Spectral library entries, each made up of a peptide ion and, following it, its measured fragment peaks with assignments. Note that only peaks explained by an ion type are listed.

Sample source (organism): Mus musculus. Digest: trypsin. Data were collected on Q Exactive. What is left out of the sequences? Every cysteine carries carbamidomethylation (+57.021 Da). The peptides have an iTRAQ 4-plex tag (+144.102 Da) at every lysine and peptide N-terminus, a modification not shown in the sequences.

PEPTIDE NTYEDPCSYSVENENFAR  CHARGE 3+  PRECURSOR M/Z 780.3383
136.076: 37 <imm. Y>
145.108: 14 <tag ion>
175.119: 38 <y1>
246.156: 9 <y2>
259.153: 10 <b1>
360.199: 12 <b2>
507.266: 13 <y4>
523.263: 13 <b3>
652.306: 24 <b4>
749.320: 10 <b5-H2O>
750.355: 20 <y6>
767.333: 100 <b5>
879.395: 26 <y7>
978.462: 13 <y8>
1065.496: 21 <y9>
Reliability: 99%

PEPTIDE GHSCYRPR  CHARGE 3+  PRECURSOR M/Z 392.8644
110.071: 90 <imm. H>
112.087: 25 <imm. R-NH3>
133.043: 28 <imm. C(cam)>
136.076: 53 <imm. Y>
158.093: 15 <y1-NH3>
170.099: 36 <b2++>
174.136: 19 <a1>
175.119: 88 <y1>
202.130: 19 <b1>
225.098: 15 <int HS>
248.070: 20 <int SC>
254.161: 16 <y2-H2O>
255.145: 61 <y2-NH3>
272.172: 100 <y2>
311.195: 33 <a2>
339.190: 50 <b2>
408.211: 20 <b3-H2O>
411.246: 29 <y3-NH3>
419.703: 19 <y6++>
574.310: 66 <y4-NH3>
734.341: 40 <y5-NH3>
821.373: 68 <y6-NH3>
838.400: 18 <y6>
Reliability: 99%

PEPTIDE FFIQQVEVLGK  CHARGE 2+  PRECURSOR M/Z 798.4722
120.081: 6 <imm. F>
145.109: 53 <tag ion>
229.118: 13 <int VE>
242.150: 6 <int IQ>
257.124: 12 <int QQ>
264.182: 17 <a1>
291.215: 38 <y1>
292.178: 66 <b1>
339.166: 16 <int QVE-H2O>
348.236: 100 <y2>
357.176: 8 <int QVE>
370.208: 6 <int IQQ>
411.251: 10 <a2>
439.246: 73 <b2>
461.320: 76 <y3>
485.236: 6 <int QQVE>
524.336: 20 <a3>
552.331: 43 <b3>
560.389: 37 <y4>
652.396: 6 <a4>
671.422: 10 <y5-H2O>
680.389: 32 <b4>
689.432: 32 <y5>
788.501: 23 <y6>
808.448: 23 <b5>
899.535: 12 <y7-NH3>
907.516: 7 <b6>
916.560: 9 <y7>
1027.593: 12 <y8-NH3>
1036.559: 8 <b7>
1044.618: 10 <y8>
1157.702: 6 <y9>
Reliability: 99%

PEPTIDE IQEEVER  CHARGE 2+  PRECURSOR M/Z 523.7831
102.055: 7 <imm. E>
145.108: 54 <tag ion>
158.092: 16 <y1-NH3>
175.119: 100 <y1>
230.198: 11 <a1>
258.108: 7 <int QE>
258.193: 16 <b1>
287.135: 10 <y2-NH3>
304.161: 8 <y2>
386.252: 11 <b2>
387.151: 11 <int QEE>
403.230: 23 <y3>
515.297: 23 <b3>
532.272: 25 <y4>
644.338: 38 <b4>
661.315: 26 <y5>
743.406: 11 <b5>
771.364: 20 <y6-H2O>
772.351: 25 <y6-NH3>
789.374: 80 <y6>
Reliability: 99%